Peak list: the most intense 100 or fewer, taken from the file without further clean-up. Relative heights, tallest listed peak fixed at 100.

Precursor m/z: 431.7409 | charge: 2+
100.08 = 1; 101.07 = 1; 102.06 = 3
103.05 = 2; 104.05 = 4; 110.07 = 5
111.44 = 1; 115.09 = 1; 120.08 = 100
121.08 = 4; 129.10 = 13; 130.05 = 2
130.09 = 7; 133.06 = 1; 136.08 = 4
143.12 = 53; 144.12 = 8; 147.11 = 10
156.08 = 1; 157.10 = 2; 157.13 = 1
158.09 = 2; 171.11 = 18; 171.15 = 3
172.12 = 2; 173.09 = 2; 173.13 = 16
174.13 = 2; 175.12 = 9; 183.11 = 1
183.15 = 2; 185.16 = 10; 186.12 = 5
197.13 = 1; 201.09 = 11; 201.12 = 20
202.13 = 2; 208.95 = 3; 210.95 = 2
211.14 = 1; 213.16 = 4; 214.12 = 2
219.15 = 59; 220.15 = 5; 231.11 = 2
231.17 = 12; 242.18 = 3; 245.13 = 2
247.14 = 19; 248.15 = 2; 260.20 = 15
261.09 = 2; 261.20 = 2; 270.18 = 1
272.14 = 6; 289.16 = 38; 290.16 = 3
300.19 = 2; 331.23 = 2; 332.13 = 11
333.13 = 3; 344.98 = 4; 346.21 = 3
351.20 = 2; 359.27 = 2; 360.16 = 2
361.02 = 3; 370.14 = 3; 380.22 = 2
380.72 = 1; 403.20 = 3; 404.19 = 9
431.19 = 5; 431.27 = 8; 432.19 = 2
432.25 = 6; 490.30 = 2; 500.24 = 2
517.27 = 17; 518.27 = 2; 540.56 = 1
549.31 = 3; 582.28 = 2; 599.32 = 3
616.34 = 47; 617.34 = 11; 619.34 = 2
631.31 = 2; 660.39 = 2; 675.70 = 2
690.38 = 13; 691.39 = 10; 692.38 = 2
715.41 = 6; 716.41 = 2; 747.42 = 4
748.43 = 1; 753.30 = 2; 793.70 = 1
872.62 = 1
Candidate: FVVLDNR
Conf.: confident
Modifications: none
Molecular formula: C39H63N11O11
Error: -4.2 ppm
Bonds covered: 6 of 6
Stretches of unproven order: none
Labelled peaks:
120.08  immonium F
121.08  immonium F 13C
158.09  y1-NH3+
175.12  y1+
185.16  int(VL-CO)
213.16  int(VL)
219.15  a2+
220.15  a2+ 13C
247.14  b2+
248.15  b2+ 13C
272.14  y2-NH3+
289.16  y2+
290.16  y2+ 13C
346.21  b3+
404.19  y3+
500.24  y4-NH3+
517.27  y4+
599.32  y5-NH3+
616.34  y5+
617.34  y5+ 13C
715.41  y6+
716.41  y6+ 13C

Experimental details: Enzymatic digestion was performed using trypsin. The measurements used Q Exactive HF as the mass spectrometer and HCD for fragmentation.